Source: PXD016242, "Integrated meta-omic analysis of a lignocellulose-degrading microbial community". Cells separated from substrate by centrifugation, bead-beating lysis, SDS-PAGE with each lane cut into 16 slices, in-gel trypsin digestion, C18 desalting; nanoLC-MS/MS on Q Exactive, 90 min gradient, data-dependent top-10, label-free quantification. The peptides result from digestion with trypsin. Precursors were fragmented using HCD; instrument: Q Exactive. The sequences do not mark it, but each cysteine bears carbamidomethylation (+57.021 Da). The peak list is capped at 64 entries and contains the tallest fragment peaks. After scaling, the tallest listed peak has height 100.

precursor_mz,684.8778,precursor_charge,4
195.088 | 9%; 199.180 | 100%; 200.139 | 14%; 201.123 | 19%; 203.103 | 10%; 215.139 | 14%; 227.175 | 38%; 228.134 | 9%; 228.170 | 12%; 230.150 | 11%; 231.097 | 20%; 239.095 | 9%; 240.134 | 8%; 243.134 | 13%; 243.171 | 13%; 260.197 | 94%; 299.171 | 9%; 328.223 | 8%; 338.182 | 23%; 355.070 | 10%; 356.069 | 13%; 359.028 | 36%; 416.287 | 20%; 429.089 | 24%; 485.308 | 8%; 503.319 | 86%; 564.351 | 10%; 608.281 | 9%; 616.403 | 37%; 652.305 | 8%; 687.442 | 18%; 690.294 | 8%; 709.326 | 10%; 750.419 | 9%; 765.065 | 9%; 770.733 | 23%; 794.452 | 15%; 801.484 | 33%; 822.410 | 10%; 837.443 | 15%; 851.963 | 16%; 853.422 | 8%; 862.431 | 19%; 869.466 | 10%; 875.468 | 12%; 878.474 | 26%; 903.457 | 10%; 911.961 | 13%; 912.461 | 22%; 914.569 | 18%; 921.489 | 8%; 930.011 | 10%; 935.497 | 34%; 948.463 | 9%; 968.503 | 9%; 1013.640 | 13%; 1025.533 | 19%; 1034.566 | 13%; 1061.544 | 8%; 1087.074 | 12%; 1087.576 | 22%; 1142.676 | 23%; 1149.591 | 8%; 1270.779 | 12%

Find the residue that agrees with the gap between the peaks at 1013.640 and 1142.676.
A residue mass of 129.043, that of glutamate (E), matches the observed gap of 129.036.

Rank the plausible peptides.
LLTVHGQEGVDDTTKEVLNALSGVKL
Confidence: 0.99
Competing matches: none close

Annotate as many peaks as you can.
[(195.088, "internal HG"), (199.180, "a2"), (200.139, "internal LN-CO"), (201.123, "internal TV"), (203.103, "internal TT"), (215.139, "internal LT"), (227.175, "b2"), (228.134, "internal LN"), (228.170, "internal VK"), (230.150, "internal TK"), (243.171, "y2-NH3"), (260.197, "y2"), (299.171, "internal LNA"), (328.223, "b3"), (338.182, "internal TVH"), (416.287, "y4"), (485.308, "y5-H2O"), (503.319, "y5"), (564.351, "b5"), (616.403, "y6"), (687.442, "y7"), (770.733, "y22 3+"), (794.452, "y15 2+"), (801.484, "y8"), (837.443, "y24 3+"), (851.963, "y16 2+"), (853.422, "b16-H2O 2+"), (862.431, "b16 2+"), (878.474, "b8"), (903.457, "b17-NH3 2+"), (911.961, "b17 2+"), (912.461, "b17 2+ M+1"), (914.569, "y9"), (921.489, "y18-NH3 2+"), (930.011, "y18 2+"), (935.497, "b9"), (968.503, "b18 2+"), (1013.640, "y10"), (1025.533, "b19 2+"), (1034.566, "b10"), (1087.074, "y21 2+"), (1087.576, "y21 2+ M+1"), (1142.676, "y11"), (1149.591, "b11"), (1270.779, "y12")]

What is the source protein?
Adenylate kinase (adk, A3DJJ3, Acetivibrio thermocellus), residues 192 to 217.

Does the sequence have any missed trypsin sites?
2, namely after K15 and K25.